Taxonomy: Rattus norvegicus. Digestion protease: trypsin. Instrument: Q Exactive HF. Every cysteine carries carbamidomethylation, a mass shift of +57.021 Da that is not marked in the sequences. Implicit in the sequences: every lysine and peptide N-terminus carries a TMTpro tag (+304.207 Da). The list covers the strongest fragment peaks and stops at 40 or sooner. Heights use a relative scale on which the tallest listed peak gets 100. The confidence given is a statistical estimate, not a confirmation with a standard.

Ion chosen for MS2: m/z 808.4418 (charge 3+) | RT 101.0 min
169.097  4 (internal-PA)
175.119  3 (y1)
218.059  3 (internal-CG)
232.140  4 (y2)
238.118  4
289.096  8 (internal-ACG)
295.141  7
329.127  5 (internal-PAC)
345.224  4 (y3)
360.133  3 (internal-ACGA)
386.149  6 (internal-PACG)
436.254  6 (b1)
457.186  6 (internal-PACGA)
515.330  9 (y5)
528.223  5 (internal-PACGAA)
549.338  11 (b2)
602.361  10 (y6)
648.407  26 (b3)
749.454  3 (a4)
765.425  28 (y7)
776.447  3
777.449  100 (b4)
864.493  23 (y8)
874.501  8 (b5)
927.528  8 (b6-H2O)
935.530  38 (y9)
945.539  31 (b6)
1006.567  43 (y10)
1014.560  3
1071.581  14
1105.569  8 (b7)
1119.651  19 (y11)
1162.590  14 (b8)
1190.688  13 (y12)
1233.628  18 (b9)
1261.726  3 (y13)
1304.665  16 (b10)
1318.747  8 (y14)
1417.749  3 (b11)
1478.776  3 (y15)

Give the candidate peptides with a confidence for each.
MLVEPACGAALAAVYSGILGR
Reliability: 99%
Next best: none in contention

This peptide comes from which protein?
Serine dehydratase-like (Sdsl, A0A6N3IN21), residues 270 to 290.

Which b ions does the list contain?
b1, b2, b3, b4, b5, b6, b7, b8, b9, b10 and b11.

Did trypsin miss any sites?
No site was missed.